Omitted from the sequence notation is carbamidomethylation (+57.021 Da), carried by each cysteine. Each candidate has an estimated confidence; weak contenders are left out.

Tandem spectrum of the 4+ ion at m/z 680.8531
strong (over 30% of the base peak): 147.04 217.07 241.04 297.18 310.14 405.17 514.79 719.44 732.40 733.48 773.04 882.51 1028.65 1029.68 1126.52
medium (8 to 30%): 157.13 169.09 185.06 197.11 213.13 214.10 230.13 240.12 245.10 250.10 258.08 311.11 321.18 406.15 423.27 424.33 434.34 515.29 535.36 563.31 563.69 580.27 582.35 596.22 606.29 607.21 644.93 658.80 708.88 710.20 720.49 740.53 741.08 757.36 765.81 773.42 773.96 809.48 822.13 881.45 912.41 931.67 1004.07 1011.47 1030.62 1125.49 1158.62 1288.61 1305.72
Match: CPFPPRPEN(deam)GYVNYPAKPVLLYK [fairly high, 85%] or CPFPPR(cit)PENGYVNYPAKPVLLYK [very low, 5%]
Same sequence; the site is what is uncertain.
Modifications: deamidation on N9
Intensity explained: 48%
Cleavages seen: 12 of 22
Precursor neutral mass: 2719.383 Da
Annotated peaks under the best match:
147.04,y1
230.13,a2
240.12,b2-H2O
258.08,b2
310.14,y2
405.17,b3
406.15,b3 M+1
423.27,y3
514.79,y9(2+)
658.80,b11(2+)
732.40,y6
733.48,y6 M+1
740.53,y19(3+)
765.81,b13(2+)
773.04,y20(3+)
931.67,y8
1028.65,y9
1029.68,y9 M+1
1125.49,a10
1158.62,y20(2+)
1305.72,y11

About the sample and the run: Sample from Mus musculus. The digestion used trypsin. MS2 resolution: low (0.5 m/z tolerance).